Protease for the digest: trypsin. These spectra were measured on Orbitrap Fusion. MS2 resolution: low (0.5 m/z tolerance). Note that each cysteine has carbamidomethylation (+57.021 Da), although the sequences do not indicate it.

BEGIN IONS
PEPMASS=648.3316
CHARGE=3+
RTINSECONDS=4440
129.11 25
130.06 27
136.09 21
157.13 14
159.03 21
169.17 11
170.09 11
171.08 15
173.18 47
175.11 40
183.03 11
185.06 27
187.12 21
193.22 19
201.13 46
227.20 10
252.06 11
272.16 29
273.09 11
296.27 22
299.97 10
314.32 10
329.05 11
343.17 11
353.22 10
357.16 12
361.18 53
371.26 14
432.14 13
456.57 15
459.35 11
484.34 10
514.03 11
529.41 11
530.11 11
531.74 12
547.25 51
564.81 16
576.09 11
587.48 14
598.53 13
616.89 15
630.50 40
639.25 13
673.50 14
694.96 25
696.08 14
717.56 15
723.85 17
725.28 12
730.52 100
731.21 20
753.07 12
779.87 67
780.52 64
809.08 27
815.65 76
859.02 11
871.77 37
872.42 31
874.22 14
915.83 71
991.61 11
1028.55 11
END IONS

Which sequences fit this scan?
#1 ISLAVAEMAAARPDGEWR [99%]

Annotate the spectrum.
730.52 y_13++
815.65 y_15++
915.83 y_17++
779.87 y_14++
361.18 y_2
547.25 y_4
173.18 a_2
201.13 b_2
630.50 y_11++
175.11 y_1
871.77 y_16++
694.96 y_12++
159.03 Imm-W
564.81 y_10++
157.13 y_1-H2O
529.41 y_9++
343.17 y_2-H2O
1028.55 b_11
314.32 b_3
484.34 b_5